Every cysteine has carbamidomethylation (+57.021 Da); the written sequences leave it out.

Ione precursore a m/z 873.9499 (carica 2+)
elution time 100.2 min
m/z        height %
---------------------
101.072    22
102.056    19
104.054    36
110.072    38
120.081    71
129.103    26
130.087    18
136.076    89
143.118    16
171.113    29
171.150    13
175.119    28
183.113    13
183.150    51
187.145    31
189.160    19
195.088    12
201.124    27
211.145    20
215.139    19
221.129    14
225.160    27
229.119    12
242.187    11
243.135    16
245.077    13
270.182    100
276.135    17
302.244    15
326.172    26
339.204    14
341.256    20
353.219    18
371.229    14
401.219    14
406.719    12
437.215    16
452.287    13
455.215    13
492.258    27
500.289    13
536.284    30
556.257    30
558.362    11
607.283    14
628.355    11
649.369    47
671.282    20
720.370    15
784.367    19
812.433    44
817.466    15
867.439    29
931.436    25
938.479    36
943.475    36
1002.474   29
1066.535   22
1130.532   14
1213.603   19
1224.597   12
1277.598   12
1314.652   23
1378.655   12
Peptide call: LGVVTFQAFIDFM[+15.9949]SR
Confidence: near certain
Other possibilities: nothing close
Elemental formula: C81H123N19O22S
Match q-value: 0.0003
Protein: Alpha-actinin-1 (ACTN1, P12814)
Residues the ladder does not order: L1-G2, F12-S14
Marked peaks: 270.182 -> b_3, 120.081 -> imm F, 104.054 -> imm M, 938.479 -> y_8-CH4SO, 556.257 -> y_4, 1002.474 -> y_8, 171.113 -> b_2, 867.439 -> y_7-CH4SO, 175.119 -> y_1, 492.258 -> y_4-CH4SO, 931.436 -> y_7, 1314.652 -> y_11-CH4SO, 101.072 -> imm Q, 1066.535 -> y_9-CH4SO, 671.282 -> y_5, 1213.603 -> y_10-CH4SO, 784.367 -> y_6, 143.118 -> a_2, 720.370 -> y_6-CH4SO, 607.283 -> y_5-CH4SO, 1130.532 -> y_9, 452.287 -> b_5-H2O, 1378.655 -> y_11, 1277.598 -> y_10, 242.187 -> a_3

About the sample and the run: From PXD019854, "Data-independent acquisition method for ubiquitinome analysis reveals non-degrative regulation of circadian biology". Source species: Homo sapiens. The study develops a data-independent acquisition workflow for antibody-enriched diGly (ubiquitin remnant) peptides and applies it to TNF signaling and the circadian ubiquitinome in human cell lines. Recorded for this sample: strain: U2OS; material: cells; treatment: MG132 (proteasome inhibitor); dose: 10 µM; time: 4 h; medium: DMEM with 10% fetal bovine serum; extract: diGly (K-ε-GG) antibody enrichment; fraction: pool P2. Enzymatic digestion was performed using trypsin. Instrument used: Q Exactive. Fragmentation used: HCD.